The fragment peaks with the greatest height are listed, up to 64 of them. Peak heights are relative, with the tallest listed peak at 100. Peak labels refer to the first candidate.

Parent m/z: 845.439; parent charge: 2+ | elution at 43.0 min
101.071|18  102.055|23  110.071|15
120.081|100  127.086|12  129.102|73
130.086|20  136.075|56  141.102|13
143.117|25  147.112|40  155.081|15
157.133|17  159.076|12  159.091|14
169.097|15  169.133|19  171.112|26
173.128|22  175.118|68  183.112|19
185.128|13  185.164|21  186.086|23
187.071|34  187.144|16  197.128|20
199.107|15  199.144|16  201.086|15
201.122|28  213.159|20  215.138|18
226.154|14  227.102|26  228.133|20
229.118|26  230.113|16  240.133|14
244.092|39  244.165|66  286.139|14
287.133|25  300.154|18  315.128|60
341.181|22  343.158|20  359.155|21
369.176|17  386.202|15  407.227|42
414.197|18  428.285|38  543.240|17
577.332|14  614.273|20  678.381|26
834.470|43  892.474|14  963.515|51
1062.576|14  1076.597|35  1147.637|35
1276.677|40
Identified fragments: -
Assignment: no confident match
Observed mass: 1688.863 Da

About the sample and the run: Recorded for this sample: organism: Homo sapiens; material: ancient dental calculus; protein fraction: insoluble (GuHCl). Digestion of the proteins employed trypsin.